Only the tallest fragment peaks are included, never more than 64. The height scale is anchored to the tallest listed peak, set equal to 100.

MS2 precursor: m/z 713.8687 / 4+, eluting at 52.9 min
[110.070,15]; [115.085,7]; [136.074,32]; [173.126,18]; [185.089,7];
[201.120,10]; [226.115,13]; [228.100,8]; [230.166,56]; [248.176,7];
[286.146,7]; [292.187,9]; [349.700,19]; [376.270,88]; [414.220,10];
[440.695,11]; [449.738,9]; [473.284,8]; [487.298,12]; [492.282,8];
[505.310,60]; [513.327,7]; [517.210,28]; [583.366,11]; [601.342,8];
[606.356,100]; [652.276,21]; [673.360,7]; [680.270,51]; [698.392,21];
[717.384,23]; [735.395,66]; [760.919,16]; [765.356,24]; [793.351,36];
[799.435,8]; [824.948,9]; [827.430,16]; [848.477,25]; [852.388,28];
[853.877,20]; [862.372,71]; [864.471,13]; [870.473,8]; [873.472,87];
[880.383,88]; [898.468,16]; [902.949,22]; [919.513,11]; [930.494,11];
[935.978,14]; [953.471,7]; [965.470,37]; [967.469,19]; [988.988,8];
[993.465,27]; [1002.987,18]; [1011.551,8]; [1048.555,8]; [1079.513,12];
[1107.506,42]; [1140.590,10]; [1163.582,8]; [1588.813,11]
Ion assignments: 376.270 (y1); 505.310 (y2); 606.356 (y3); 735.395 (y4); 848.477 (y5); 919.513 (y6); 1048.555 (y7); 1163.582 (y8); 760.919 (y9(2+)); 824.948 (y10(2+)); 873.472 (y11(2+)); 930.494 (y12(2+)); 286.146 (b2); 517.210 (b4); 680.270 (b5); 793.351 (b6); 880.383 (b7); 440.695 (b7(2+)); 993.465 (b8); 1107.506 (b9); 902.949 (b13(2+)); 967.469 (b14(2+)); 1002.987 (b15(2+)); 487.298 (y2-18); 717.384 (y4-18); 864.471 (y11-18(2+)); 862.372 (b7-18); 652.276 (a5); 765.356 (a6); 852.388 (a7); 965.470 (a8); 1079.513 (a9); 173.126 (internal LS-28); 201.120 (internal LS); 226.115 (internal PQ); 473.284 (internal K(+229.16)D); 583.366 (internal PQK(+229.16)); 601.342 (internal QK(+229.16)D); 673.360 (internal K(+229.16)DEA); 698.392 (internal PQK(+229.16)D); 827.430 (internal PQK(+229.16)DE); 898.468 (internal PQK(+229.16)DEA); 136.074 (immonium Y); 230.166 (whole tag)
Candidate: ERAC(+57.02)YLSINPQK(+229.16)DEALETEK(+229.16) 98%
PTMs: carbamidomethylation on C4, a TMT 6/10/11-plex tag on K12 and a TMT 6/10/11-plex tag on K20
Elemental formula: C117[13C]8H204N30[15N]2O41S
Monoisotopic mass: 2851.4792 Da
Mass error: -11.7 ppm
Explained intensity: 87%
Backbone bonds with an ion: 17 of 19
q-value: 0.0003
Protein match: Beta-centractin (Actr1b, Q8R5C5)
Residues: 219-238
Taxon: Mus musculus

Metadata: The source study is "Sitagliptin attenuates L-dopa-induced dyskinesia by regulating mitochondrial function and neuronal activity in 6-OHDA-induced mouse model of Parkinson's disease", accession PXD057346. The sample was sourced from Mus musculus. Conditions of this sample: run type: fraction series; material: striatum; mixed conditions: vehicle + L-dopa and sitagliptin + L-dopa; fraction: fraction 09. The proteins were cleaved with trypsin. Fragmentation: HCD; instrument: Orbitrap Exploris 240.